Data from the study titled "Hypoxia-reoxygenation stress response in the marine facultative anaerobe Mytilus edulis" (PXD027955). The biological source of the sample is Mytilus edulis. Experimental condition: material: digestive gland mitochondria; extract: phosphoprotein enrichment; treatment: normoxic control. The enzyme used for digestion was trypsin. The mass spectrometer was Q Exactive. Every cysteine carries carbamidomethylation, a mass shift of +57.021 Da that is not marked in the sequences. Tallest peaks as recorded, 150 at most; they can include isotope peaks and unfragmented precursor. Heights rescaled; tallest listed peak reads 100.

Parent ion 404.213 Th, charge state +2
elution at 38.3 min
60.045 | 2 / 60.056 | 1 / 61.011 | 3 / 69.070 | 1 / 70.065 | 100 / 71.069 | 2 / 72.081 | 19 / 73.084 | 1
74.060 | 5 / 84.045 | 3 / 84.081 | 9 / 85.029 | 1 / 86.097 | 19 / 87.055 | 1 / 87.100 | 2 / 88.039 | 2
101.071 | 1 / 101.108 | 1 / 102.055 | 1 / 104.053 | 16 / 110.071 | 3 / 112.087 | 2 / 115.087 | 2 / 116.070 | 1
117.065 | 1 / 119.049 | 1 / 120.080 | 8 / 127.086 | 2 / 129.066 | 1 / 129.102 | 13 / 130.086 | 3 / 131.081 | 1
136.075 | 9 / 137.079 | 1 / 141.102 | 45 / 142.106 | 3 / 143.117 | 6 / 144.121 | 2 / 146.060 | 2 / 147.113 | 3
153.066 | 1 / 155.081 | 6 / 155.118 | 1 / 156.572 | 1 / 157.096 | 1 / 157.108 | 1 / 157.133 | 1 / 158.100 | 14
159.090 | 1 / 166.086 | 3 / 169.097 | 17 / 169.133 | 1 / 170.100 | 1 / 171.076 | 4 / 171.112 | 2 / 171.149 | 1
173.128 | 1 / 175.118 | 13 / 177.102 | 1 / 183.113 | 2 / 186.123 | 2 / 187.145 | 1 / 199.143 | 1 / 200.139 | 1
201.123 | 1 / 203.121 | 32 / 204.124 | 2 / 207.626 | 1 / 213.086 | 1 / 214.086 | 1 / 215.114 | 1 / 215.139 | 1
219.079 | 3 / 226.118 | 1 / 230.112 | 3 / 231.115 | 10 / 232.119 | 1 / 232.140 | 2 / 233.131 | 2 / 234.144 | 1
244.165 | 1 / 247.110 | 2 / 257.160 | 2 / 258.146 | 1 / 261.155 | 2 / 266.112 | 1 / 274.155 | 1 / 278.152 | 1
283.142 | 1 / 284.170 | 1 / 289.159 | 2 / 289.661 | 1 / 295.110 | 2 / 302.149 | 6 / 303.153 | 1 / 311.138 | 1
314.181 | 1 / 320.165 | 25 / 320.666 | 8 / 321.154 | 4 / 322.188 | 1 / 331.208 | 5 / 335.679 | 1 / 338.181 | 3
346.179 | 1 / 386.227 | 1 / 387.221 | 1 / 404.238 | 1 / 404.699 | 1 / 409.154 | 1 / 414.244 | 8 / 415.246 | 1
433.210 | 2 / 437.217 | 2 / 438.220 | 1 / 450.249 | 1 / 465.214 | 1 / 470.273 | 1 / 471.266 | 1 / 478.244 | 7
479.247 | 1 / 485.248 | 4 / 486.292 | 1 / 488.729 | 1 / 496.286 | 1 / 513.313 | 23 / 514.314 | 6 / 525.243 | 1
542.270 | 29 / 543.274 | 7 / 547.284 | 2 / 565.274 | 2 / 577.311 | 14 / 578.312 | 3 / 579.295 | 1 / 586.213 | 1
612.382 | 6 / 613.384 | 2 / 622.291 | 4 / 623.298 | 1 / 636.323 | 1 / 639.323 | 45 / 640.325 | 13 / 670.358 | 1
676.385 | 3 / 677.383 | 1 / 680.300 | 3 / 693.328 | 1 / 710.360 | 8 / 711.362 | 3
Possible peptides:
1. MVVM[Oxidation]VGR (98%)
Elemental formula: C33H62N10O9S2
Calculated monoisotopic mass: 806.4143 Da
Explained intensity: 26%
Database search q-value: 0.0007
What each peak is: [(72.081, "immonium V"), (73.084, "immonium V M+1"), (104.053, "immonium M"), (112.087, "immonium R-NH3"), (157.108, "y1-H2O"), (175.118, "y1"), (203.121, "a2"), (204.124, "a2 M+1"), (215.114, "y2-NH3"), (231.115, "b2"), (232.119, "b2 M+1"), (232.140, "y2"), (257.160, "y5-CH4SO++"), (289.159, "y5++"), (289.661, "y5++ M+1"), (314.181, "y3-NH3"), (331.208, "y3"), (346.179, "int(VVM[Oxidation])"), (414.244, "y4-CH4SO"), (415.246, "y4-CH4SO M+1"), (478.244, "y4"), (479.247, "y4 M+1"), (513.313, "y5-CH4SO"), (514.314, "y5-CH4SO M+1"), (577.311, "y5"), (578.312, "y5 M+1"), (612.382, "y6-CH4SO"), (613.384, "y6-CH4SO M+1"), (676.385, "y6"), (677.383, "y6 M+1")]
Probably co-isolated: PAPGFYR/2 at m/z 404.21, with b2 169.097, y2 338.181, y3 485.248, y4 542.270, y5 639.323, y6 710.360